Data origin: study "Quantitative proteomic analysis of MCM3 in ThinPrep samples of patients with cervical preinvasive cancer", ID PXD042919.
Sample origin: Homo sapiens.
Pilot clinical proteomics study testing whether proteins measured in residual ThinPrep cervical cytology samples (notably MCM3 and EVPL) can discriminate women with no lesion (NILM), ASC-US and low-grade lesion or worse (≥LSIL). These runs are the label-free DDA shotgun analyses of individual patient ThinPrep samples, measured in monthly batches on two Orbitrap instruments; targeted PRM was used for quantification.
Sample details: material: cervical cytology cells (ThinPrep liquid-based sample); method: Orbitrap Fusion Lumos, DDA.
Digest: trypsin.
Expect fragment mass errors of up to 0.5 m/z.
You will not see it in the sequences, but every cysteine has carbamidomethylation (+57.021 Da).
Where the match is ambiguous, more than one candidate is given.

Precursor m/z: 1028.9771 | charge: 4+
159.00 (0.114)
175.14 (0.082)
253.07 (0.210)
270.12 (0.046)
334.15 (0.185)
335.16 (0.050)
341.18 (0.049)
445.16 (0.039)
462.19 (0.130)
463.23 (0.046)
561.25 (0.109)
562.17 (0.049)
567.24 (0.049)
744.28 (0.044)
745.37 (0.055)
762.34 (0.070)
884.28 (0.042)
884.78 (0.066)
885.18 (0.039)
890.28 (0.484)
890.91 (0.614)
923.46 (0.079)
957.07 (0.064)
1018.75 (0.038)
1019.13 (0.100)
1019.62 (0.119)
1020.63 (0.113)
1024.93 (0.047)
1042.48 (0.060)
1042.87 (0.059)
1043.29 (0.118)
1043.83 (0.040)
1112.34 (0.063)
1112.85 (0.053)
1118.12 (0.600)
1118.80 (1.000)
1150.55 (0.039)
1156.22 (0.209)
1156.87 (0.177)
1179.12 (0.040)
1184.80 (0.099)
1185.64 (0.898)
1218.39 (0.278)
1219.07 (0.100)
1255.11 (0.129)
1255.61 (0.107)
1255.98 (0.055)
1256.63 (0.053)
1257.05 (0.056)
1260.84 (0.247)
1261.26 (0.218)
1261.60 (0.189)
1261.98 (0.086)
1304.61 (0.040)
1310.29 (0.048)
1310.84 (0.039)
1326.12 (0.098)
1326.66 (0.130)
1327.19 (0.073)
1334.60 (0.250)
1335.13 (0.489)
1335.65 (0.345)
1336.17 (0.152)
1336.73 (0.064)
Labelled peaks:
- 175.14: y1 +R
- 1335.13: y25²⁺
- 890.28: y25³⁺
- 957.07: y27³⁺ +TV
- 1019.13: y29³⁺ +GE
- 1118.12: y32³⁺ +PEA
- 1260.84: y36³⁺
- 334.15: b2 +WM(+15.99)
- 462.19: b3 +Q
- 561.25: b4 +V
- 762.34: b6 +SN
- 1043.29: b20²⁺
- 445.16: b3-NH3
- 744.28: b6-H2O
- 745.37: b6-NH3
- 1156.22: y33³⁺ or y21-H2O²⁺
- 1326.12: y25-NH3²⁺ or y25-H2O²⁺
- 159.00: immonium W
- 463.23: b3+i
- 562.17: b4+i
Ranking: {"WM(+15.99)QVSNPEAGETVPGGQAQTGASTESGRQEWSSTHPRR": 0.85}
PTMs: oxidation on M2
Cleavages seen: 9 of 37
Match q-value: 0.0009
Protein: Cornulin (CRNN, Q9UBG3)
Residues: 387-424
Protein's organism: Homo sapiens
Precursor neutral mass: 4111.879 Da
Residues the ladder does not order: W1-M2, S5-N6, P7-A9, G10-E11, T12-V13, P14-T20, G21-R37